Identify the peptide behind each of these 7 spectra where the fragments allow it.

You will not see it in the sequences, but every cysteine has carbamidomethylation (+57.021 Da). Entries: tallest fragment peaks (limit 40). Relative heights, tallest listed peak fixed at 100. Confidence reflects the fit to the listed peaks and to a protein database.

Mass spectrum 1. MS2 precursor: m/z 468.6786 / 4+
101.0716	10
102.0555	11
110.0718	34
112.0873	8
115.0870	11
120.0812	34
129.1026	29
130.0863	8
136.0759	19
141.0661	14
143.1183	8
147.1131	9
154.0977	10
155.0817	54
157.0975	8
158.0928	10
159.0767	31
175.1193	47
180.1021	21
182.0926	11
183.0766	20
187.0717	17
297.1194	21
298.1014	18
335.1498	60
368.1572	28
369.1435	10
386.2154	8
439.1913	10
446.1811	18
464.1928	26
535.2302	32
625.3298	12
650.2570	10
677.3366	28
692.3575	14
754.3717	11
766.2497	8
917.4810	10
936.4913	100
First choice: QADAANNFHDNDAECR with an aluminium ion in place of three protons (+23.958 Da); the site is not settled, probability 0.40 / anything else, probability 0.60
Annotation: 335.1498 is y2 | 175.1193 is y1 | 110.0718 is imm H | 120.0812 is imm F | 535.2302 is y4 | 159.0767 is internal AD-CO | 368.1572 is b4-H2O | 464.1928 is y3 | 297.1194 is b3-H2O | 183.0766 is b2-NH3 | 446.1811 is y3-H2O | 298.1014 is b3-NH3 | 187.0717 is internal AD | 182.0926 is b2-H2O | 102.0555 is imm E | 158.0928 is y1-NH3 | 439.1913 is b5-H2O | 101.0716 is a1 | 369.1435 is b4-NH3 | 112.0873 is imm R-NH3

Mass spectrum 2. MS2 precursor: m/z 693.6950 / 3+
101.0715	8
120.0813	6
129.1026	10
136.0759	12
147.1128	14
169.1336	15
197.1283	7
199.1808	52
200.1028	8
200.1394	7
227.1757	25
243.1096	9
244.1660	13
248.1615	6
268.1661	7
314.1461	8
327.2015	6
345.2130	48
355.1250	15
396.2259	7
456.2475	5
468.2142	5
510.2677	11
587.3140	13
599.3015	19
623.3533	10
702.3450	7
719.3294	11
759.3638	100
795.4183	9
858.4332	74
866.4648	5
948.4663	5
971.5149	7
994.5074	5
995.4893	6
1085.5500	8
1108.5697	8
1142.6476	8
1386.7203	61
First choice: LIS[Formyl]EQPVAQNLVGDNQPTK, probability 0.80 / [Formyl]-LISEQPVAQNLVGDNQPTK, probability 0.05 / anything else, probability 0.15
The site of the modification is ambiguous.
Annotation, assuming the first: 759.3638 is y7 | 858.4332 is y8 | 199.1808 is a2 | 345.2130 is y3 | 227.1757 is b2 | 599.3015 is b5 | 169.1336 is internal PV-CO | 147.1128 is y1 | 587.3140 is y5 | 510.2677 is internal PVAQN | 623.3533 is internal PVAQNL | 129.1026 is y1-H2O | 795.4183 is b7 | 243.1096 is internal QN | 101.0715 is imm Q | 1085.5500 is y10 | 314.1461 is internal AQN | 1108.5697 is b10 | 200.1028 is internal AQ | 197.1283 is internal PV | 396.2259 is internal QPVA | 702.3450 is y6 | 268.1661 is internal PVA | 971.5149 is y9 | 327.2015 is y3-H2O | 248.1615 is y2 | 866.4648 is b8 | 994.5074 is b9 | 456.2475 is y4-NH3

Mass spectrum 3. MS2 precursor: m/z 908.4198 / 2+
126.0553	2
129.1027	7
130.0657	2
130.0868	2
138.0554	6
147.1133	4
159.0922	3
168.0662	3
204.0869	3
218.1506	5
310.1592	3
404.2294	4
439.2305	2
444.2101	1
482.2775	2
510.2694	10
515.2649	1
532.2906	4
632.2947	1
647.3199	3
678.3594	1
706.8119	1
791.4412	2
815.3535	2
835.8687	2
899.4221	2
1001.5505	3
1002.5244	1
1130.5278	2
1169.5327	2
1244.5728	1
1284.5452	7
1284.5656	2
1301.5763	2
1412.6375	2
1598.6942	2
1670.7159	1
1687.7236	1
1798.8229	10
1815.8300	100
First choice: KGEEQNEK[Biotin]DQWAK, probability 0.90
Annotation: 1815.8300 is precursor | 129.1027 is y1-H2O | 1284.5452 is b9 | 218.1506 is y2 | 404.2294 is y3 | 532.2906 is y4 | 147.1133 is y1 | 159.0922 is imm W | 647.3199 is y5 | 815.3535 is b7 | 1598.6942 is b11 | 1412.6375 is b10 | 130.0868 is y1-NH3 | 1169.5327 is b8 | 899.4221 is precursor-H2O++ | 1130.5278 is y7 | 835.8687 is y12-NH3++ | 515.2649 is y4-NH3 | 444.2101 is b4 | 1670.7159 is y12-NH3 | 1244.5728 is y8 | 706.8119 is b10++ | 1687.7236 is y12

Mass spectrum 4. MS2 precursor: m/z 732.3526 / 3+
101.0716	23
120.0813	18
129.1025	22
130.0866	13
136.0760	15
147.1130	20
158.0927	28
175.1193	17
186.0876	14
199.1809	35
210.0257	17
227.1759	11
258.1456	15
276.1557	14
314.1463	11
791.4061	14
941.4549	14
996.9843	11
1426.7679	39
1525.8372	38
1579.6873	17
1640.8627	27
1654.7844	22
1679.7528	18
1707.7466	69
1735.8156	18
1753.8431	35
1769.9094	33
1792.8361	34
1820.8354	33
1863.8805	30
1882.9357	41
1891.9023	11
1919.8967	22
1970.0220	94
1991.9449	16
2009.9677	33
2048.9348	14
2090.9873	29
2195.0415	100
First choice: NAQQVMLQAQEATQQLVEK + a calcium ion in place of two protons (+37.947 Da) (site open), probability 0.90
Annotation: 2195.0415 is precursor | 1707.7466 is b15 | 1753.8431 is y15 | 1792.8361 is a16 | 2009.9677 is y17 | 1820.8354 is b16 | 158.0927 is a2 | 101.0716 is imm Q | 129.1025 is y1-H2O | 1654.7844 is y14 | 1919.8967 is b17 | 147.1130 is y1 | 1679.7528 is a15 | 1579.6873 is b14 | 1991.9449 is y17-H2O | 258.1456 is y2-H2O | 2048.9348 is b18 | 941.4549 is y16++ | 186.0876 is b2 | 276.1557 is y2 | 130.0866 is y1-NH3 | 1891.9023 is a17 | 314.1463 is b3

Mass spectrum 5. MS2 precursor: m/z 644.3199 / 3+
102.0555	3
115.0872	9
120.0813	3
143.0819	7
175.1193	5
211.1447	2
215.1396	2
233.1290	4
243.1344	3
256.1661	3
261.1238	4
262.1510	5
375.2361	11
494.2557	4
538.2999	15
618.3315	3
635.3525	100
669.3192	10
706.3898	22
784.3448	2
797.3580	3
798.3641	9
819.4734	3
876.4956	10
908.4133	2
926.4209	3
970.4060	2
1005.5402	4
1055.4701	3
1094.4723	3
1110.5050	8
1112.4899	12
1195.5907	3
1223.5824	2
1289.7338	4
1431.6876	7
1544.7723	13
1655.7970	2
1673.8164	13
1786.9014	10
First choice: AALELFEQEGLAPYLSR and an aluminium ion in place of three protons (+23.958 Da), position not fixed by the fragments, probability 0.90
Annotation: 635.3525 is y5 | 706.3898 is y6 | 538.2999 is y4 | 1112.4899 is b10 | 375.2361 is y3 | 669.3192 is b6 | 876.4956 is y8 | 798.3641 is b7 | 115.0872 is a2 | 143.0819 is b2 | 175.1193 is y1 | 262.1510 is y2 | 233.1290 is internal PY-CO | 261.1238 is internal PY | 1005.5402 is y9 | 1094.4723 is b10-H2O | 926.4209 is b8 | 120.0813 is imm F | 256.1661 is b3 | 618.3315 is y5-NH3 | 1055.4701 is b9 | 819.4734 is y7 | 102.0555 is imm E | 908.4133 is b8-H2O

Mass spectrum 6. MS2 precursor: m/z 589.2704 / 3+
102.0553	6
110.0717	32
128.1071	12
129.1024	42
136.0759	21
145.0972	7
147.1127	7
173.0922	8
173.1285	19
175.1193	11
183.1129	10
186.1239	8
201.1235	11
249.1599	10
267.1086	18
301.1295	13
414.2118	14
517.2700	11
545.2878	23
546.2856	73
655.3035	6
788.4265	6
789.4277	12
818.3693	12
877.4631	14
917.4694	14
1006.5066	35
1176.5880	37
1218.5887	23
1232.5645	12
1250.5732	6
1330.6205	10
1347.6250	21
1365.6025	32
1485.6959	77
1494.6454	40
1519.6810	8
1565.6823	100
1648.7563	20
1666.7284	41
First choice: VTAEDT[Formyl]DEGFRPTSGR, probability 0.85 / anything else, probability 0.15
Annotation: 1565.6823 is y14 | 1666.7284 is y15 | 1494.6454 is y13 | 1006.5066 is y9 | 1365.6025 is y12 | 173.1285 is a2 | 877.4631 is y8 | 1232.5645 is y11-H2O | 517.2700 is y5 | 175.1193 is y1 | 201.1235 is b2 | 183.1129 is b2-H2O | 1250.5732 is y11 | 102.0553 is imm E

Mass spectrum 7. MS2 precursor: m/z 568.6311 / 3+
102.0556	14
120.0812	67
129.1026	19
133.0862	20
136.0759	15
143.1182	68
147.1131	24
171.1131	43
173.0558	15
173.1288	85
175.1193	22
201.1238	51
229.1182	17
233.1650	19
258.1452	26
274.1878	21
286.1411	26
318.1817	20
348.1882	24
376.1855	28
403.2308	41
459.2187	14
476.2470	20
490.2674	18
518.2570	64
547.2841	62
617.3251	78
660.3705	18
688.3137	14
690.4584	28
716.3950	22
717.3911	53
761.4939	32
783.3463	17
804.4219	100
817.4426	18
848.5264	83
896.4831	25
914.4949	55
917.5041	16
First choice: SLS[Formyl]SLGDVISGLAQNSK, probability 0.30 / SLSS[Formyl]LGDVISGLAQNSK, probability 0.25 / S[Formyl]LSSLGDVISGLAQNSK, probability 0.20 / [Formyl]-SLSSLGDVISGLAQNSK, probability 0.15 / anything else, probability 0.10
The site of the modification is ambiguous.
Annotation, assuming the first: 804.4219 is y8 | 173.1288 is a2 | 547.2841 is y5 | 717.3911 is y7 | 201.1238 is b2 | 286.1411 is internal LGD | 258.1452 is internal SLG | 147.1131 is y1 | 348.1882 is y3 | 476.2470 is y4 | 129.1026 is y1-H2O | 660.3705 is y6 | 917.5041 is y9 | 459.2187 is y4-NH3 | 688.3137 is b7

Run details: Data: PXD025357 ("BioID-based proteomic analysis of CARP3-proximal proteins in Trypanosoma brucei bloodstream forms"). Organism of origin: Trypanosoma brucei. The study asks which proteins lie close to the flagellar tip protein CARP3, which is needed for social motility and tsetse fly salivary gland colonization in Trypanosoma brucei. Enzyme used for proteolysis: trypsin. Instrument used: Q Exactive. Note that fragments of known charge are reported as if singly charged.